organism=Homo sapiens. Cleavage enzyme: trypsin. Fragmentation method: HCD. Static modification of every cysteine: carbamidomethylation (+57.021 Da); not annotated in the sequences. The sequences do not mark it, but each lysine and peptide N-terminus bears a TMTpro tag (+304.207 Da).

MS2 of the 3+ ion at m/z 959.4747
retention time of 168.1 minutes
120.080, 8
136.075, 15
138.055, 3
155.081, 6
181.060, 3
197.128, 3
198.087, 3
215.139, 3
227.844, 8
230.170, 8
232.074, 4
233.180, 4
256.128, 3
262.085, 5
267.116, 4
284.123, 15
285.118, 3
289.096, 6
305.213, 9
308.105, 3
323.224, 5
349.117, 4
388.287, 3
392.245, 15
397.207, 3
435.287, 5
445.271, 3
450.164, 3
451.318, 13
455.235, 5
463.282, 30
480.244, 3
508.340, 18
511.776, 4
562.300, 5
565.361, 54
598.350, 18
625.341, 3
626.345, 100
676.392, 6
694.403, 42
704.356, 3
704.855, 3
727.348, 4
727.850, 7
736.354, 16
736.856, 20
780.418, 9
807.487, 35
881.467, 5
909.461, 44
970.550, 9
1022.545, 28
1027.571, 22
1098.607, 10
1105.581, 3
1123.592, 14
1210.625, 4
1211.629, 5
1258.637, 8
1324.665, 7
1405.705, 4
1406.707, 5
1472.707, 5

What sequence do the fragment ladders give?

The precursor's neutral mass is 2875.402 Da, given m/z 959.4747 and charge 3+.

y ladder, read from the C-terminal end, beginning with water plus a proton (19.018):
y1 451.318: +432.300 = K(+304.21)
y2 508.340: +57.022 = G
y3 565.361: +57.021 = G
y4 694.403: +129.042 = E
y5 807.487: +113.084 = L/I
y6 970.550: +163.063 = Y
y7 1027.571: +57.021 = G
y8 1098.607: +71.036 = A
y9 1258.637: +160.030 = C(+57.02)
y10 1405.705: +147.068 = F
Delta mass, final y ion to intact peptide (MH+): 1470.70 = residues not identified by this step

With a proton (1.007) as the starting point, the b ladder from the N-terminus reads:
b1 392.245: +391.238 = S with the terminal +304.21
b2 463.282: +71.037 = A
b3 626.345: +163.063 = Y
b5 780.418: +154.073 = a gap (could be G + P, in either order)
b6 909.461: +129.043 = tentatively E
b7 1022.545: +113.084 = L/I
b8 1123.592: +101.047 = T
b9 1210.625: +87.033 = S
b10 1324.665: +114.040 = N

b 1324.665 plus y 1405.705 differs from the neutral mass plus two protons by 147.05 = M(+15.99)

These steps get as far as SAY{154.073}{129.043}LTSNM[Oxidation]FCAGYLEGGK, leaving the gaps open. Each L may be isoleucine.

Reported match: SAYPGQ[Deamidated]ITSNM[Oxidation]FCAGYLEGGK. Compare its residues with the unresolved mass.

154.073 Da is PG, whose residues add up to 154.074.
129.043 Da is Q[Deamidated], whose residues add up to 129.043.
The peptide's calculated mass is 2875.402 Da.

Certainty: 0.99
Peak identities: {"y1": 451.318, "y2": 508.340, "y3": 565.361, "y4": 694.403, "y5": 807.487, "y6": 970.550, "y7": 1027.571, "y8": 1098.607, "y9": 1258.637, "y10": 1405.705, "b1": 392.245, "b2": 463.282, "b3": 626.345, "b5": 780.418, "b6": 909.461, "b7": 1022.545, "b8": 1123.592, "b9": 1210.625, "b10": 1324.665, "y4-H2O": 676.392, "b2-H2O": 445.271, "b8-H2O": 1105.581, "a2": 435.287, "a3": 598.350, "a6": 881.467, "PG internal": 155.081, "IT-H2O internal": 197.128, "IT internal": 215.139, "CA internal": 232.074, "NM[Oxidation] internal": 262.085, "PGQ[Deamidated] internal": 284.123, "CAG internal": 289.096, "FC internal": 308.105, "SNM[Oxidation] internal": 349.117, "PGQ[Deamidated]I internal": 397.207, "TSNM[Oxidation] internal": 450.164, "imm. F": 120.080, "imm. Y": 136.075, "tag ion": 305.213, "b9 13C": 1211.629, "y10 13C": 1406.707}